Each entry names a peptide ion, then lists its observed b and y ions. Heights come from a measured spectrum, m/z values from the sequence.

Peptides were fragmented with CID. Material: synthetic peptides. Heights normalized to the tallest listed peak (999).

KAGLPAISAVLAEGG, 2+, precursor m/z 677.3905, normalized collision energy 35
262.103,90 <y3>
333.140,140 <y4>
369.729,10 <b8^2+>
370.245,430 <b4>
446.225,210 <y5>
454.782,30 <b10^2+>
467.298,20 <b5>
511.324,140 <b11^2+>
538.335,120 <b6>
545.293,110 <y6>
546.842,290 <b12^2+>
611.364,999 <b13^2+>
616.330,100 <y7>
639.874,739 <b14^2+>
651.419,599 <b7>
703.362,310 <y8>
738.451,110 <b8>
809.488,140 <b9>
816.446,70 <y9>
887.483,10 <y10>
908.556,599 <b10>
984.536,350 <y11>
1021.640,639 <b11>
1092.678,490 <b12>
1097.620,10 <y12>
1154.642,10 <y13>
1221.720,20 <b13>

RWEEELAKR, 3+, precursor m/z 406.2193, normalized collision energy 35
175.119,190 <y1>
187.629,60 <y3^2+>
244.171,480 <y4^2+>
301.140,30 <b4^2+>
303.214,240 <y2>
308.692,400 <y5^2+>
343.188,130 <b2>
365.661,30 <b5^2+>
373.214,120 <y6^2+>
374.251,999 <y3>
437.735,20 <y7^2+>
472.230,370 <b3>
487.335,430 <y4>
521.769,20 <b8^2+>
530.775,150 <y8^2+>
601.273,669 <b4>
616.378,100 <y5>
730.315,519 <b5>
745.420,20 <y6>
843.400,60 <b6>
874.463,10 <y7>
914.437,20 <b7>

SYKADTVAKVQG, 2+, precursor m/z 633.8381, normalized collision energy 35
251.103,171 <b2>
303.166,86 <y3>
333.658,29 <b6^2+>
383.193,57 <b7^2+>
409.224,29 <y8^2+>
431.261,200 <y4>
444.743,29 <y9^2+>
450.235,285 <b4>
482.759,143 <b9^2+>
502.298,200 <y5>
508.790,942 <y10^2+>
532.293,86 <b10^2+>
565.262,571 <b5>
590.322,342 <y11^2+>
596.322,143 <b11^2+>
601.367,999 <y6>
666.309,29 <b6>
702.414,342 <y7>
765.378,342 <b7>
817.441,171 <y8>
836.415,228 <b8>
888.479,371 <y9>
964.510,257 <b9>
1016.573,29 <y10>
1063.578,114 <b10>

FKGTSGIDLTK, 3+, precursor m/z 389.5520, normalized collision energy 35
147.113,70 <y1>
238.639,120 <y4^2+>
248.160,80 <y2>
261.140,60 <b5^2+>
276.171,70 <b2>
289.650,40 <b6^2+>
295.181,110 <y5^2+>
323.692,130 <y6^2+>
346.192,250 <b7^2+>
361.245,190 <y3>
367.208,100 <y7^2+>
403.706,160 <b8^2+>
417.732,10 <y8^2+>
434.240,30 <b4>
446.243,90 <y9^2+>
460.248,60 <b9^2+>
476.271,999 <y4>
510.290,110 <y10^2+>
521.272,100 <b5>
578.293,270 <b6>
589.356,90 <y5>
646.377,70 <y6>
691.377,60 <b7>

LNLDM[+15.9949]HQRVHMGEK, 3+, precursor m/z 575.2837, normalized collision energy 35
228.134,140 <b2>
276.155,20 <y2>
333.177,40 <y3>
341.218,20 <b3>
428.727,50 <y7^2+>
456.245,60 <b4>
464.217,40 <y4>
492.756,100 <y8^2+>
512.753,40 <b8^2+>
561.285,120 <y9^2+>
601.276,30 <y5>
603.281,60 <b5>
630.817,30 <b10^2+>
634.803,210 <y10^2+>
692.316,480 <y11^2+>
696.337,30 <b11^2+>
700.345,30 <y6>
724.848,40 <b12^2+>
740.340,140 <b6>
748.858,999 <y12^2+>
789.369,240 <b13^2+>
805.880,460 <y13^2+>
856.446,10 <y7>

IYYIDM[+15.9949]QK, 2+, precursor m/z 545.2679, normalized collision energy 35
277.155,350 <b2>
407.194,90 <y6^2+>
422.207,60 <y3>
440.218,240 <b3>
488.726,70 <y7^2+>
537.234,490 <y4>
553.302,20 <b4>
650.318,210 <y5>
668.329,40 <b5>
813.381,999 <y6>
815.364,40 <b6>
943.423,30 <b7>
976.444,50 <y7>

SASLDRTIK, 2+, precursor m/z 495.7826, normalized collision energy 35
147.113,80 <y1>
159.076,60 <b2>
246.108,70 <b3>
259.176,20 <y4^2+>
260.197,90 <y2>
315.664,80 <b6^2+>
359.193,40 <b4>
361.245,60 <y3>
366.188,60 <b7^2+>
373.232,80 <y6^2+>
416.748,599 <y7^2+>
422.730,70 <b8^2+>
452.267,460 <y8^2+>
474.219,999 <b5>
517.346,500 <y4>
630.321,80 <b6>
632.373,290 <y5>
731.368,170 <b7>
745.457,150 <y6>
832.489,360 <y7>
844.452,569 <b8>

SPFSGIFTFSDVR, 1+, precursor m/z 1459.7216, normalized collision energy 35
589.298,60 <b6>
623.315,40 <y5>
724.362,60 <y6>
736.366,80 <b7>
837.414,100 <b8>
871.431,40 <y7>
984.483,120 <b9>
1041.536,110 <y9>
1071.515,20 <b10>
1128.568,250 <y10>
1186.542,330 <b11>
1275.637,999 <y11>
1285.610,80 <b12>
1372.690,60 <y12>